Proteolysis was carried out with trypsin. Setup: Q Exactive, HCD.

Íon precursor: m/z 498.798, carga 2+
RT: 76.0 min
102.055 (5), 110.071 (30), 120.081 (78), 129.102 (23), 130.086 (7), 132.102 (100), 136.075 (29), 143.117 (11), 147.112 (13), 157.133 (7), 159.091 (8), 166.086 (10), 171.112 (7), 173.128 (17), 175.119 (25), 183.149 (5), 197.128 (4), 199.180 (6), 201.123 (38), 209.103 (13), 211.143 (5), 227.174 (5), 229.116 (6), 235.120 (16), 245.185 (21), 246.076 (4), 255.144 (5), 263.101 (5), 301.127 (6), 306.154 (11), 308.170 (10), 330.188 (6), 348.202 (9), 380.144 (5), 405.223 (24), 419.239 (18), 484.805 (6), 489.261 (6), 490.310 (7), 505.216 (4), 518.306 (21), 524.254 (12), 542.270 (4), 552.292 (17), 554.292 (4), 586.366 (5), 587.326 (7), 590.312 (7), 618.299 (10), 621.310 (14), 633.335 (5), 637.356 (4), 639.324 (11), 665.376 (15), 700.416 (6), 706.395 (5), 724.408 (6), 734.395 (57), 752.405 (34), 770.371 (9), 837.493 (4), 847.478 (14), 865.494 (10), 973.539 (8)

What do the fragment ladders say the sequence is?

The precursor sits at m/z 498.798 with charge 2+, so the neutral mass is 995.581 Da.

b series (read from the N-terminus; start 1.007, a proton):
b2 211.143: +210.136 = a gap that fits L/I + P (order open)
b3 348.202: +137.059 = H
b4 419.239: +71.037 = A
b5 518.306: +99.067 = V
b6 665.376: +147.070 = F
b7 752.405: +87.029 = S
b8 865.494: +113.089 = L/I
Remaining mass between the last b ion and MH+ - H2O: 113.08 = L/I

Putting the steps together: [210.136 Da]HAVFSLL. This is not a full sequence. Leu and Ile weigh the same, so both are written L.

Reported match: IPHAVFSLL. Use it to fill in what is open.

210.136: IP, 210.137 by calculation
The peptide's calculated mass is 995.580 Da.

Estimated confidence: very strong, 99%
Peaks accounted for: 110.071 imm H; 120.081 imm F; 132.102 y1; 143.117 int(AV-CO); 171.112 int(AV); 173.128 int(SL-CO); 183.149 a2; 201.123 int(SL); 209.103 int(HA); 211.143 b2; 227.174 y2-H2O; 235.120 int(PH); 245.185 y2; 306.154 int(PHA); 308.170 int(HAV); 330.188 b3-H2O; 348.202 b3; 405.223 int(PHAV); 419.239 b4; 490.310 a5; 518.306 b5; 552.292 int(PHAVF); 639.324 int(PHAVFS); 665.376 b6; 724.408 a7; 734.395 b7-H2O; 752.405 b7; 837.493 a8; 847.478 b8-H2O; 865.494 b8